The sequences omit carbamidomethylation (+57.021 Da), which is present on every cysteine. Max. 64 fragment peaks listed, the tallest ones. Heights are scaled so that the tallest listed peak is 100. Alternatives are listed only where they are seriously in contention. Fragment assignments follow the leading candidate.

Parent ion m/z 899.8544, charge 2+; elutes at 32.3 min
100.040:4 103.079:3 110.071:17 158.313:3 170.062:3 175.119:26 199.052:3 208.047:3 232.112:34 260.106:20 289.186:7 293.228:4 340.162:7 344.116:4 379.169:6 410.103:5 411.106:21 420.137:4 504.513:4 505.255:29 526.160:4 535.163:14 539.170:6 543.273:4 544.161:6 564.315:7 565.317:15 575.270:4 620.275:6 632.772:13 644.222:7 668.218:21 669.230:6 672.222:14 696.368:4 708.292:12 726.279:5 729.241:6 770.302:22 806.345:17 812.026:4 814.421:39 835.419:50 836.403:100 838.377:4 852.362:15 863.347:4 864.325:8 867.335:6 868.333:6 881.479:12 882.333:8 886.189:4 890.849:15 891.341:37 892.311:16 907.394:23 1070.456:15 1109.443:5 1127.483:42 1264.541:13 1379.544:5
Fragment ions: 175.119 is y1, 505.255 is y4, 806.345 is y7, 907.394 is y8, 1070.456 is y9, 1127.483 is y10, 1264.541 is y11, 632.772 is y11²⁺, 770.302 is y13²⁺, 260.106 is b2, 420.137 is b3, 535.163 is b4, 672.222 is b5, 729.241 is b6, 892.311 is b7, 232.112 is a2, 890.849 is precursor-H2O²⁺, 891.341 is precursor-NH3²⁺, 110.071 is immonium H
Interpretation: CVCDHGYTGEDCAVR [99%]
Theoretical neutral mass: 1797.6869 Da | Error: +4.1 ppm | Intensity explained: 45% | Protein: Tenascin XB (TNXB, A0ABI7YZP1) | Residues: 294-308 | Taxon: Felis catus | Order not shown by the fragments: C1-V2, G9-D11, C12-V14

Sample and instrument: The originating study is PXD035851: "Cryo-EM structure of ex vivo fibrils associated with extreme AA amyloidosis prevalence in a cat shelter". Source organism: Felis catus. Sample conditions: strain: domestic short hair; material: kidney; health: AA amyloidosis with renal failure; setting: animal shelter. The protease here was trypsin. Setup: Q Exactive, HCD.